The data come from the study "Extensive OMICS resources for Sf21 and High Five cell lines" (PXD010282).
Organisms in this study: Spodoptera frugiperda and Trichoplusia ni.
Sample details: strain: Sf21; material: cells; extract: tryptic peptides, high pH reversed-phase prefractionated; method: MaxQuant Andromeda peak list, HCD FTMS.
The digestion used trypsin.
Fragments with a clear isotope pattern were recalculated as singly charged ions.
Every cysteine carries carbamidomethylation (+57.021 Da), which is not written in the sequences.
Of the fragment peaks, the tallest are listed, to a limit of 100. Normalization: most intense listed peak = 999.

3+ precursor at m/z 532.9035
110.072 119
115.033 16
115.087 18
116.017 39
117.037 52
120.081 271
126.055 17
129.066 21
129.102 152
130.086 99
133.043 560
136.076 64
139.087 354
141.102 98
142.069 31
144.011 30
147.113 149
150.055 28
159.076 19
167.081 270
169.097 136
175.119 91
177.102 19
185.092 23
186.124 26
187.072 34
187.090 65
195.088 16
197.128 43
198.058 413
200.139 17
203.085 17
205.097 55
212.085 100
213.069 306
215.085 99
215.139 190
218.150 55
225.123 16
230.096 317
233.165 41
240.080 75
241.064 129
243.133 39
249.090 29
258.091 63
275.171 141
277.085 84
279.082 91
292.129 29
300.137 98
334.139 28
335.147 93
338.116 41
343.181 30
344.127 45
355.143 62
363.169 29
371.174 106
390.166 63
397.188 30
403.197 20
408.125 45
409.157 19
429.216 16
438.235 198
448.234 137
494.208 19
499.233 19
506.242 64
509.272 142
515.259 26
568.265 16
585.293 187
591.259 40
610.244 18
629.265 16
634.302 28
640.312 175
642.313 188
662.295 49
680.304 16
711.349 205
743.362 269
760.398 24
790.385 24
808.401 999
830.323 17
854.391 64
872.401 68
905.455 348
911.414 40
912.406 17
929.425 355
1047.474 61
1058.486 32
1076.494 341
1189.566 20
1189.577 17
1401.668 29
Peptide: M(ox)MEIFGETGHLCR
ID confidence: low
Alternatives: MM(ox)EIFGETGHLCR, low
These differ only in where the modification sits.
Neutral mass: 1595.689 Da
Ions assigned (top candidate): H immonium 110.07, F immonium 120.08, C(cam) immonium 133.04, y1 175.12, b2-64 215.09, b2 279.08, int. FGE 334.14, y2 335.15, b3-64 344.13, b3 408.13, y3 448.23, y4-17 568.27, y4 585.29, y5 642.31, y6 743.36, y7-18 854.39, y7 872.40, y8-18 911.41, y8-17 912.41, y8 929.43, y9-18 1058.49, y9 1076.49, y10 1189.58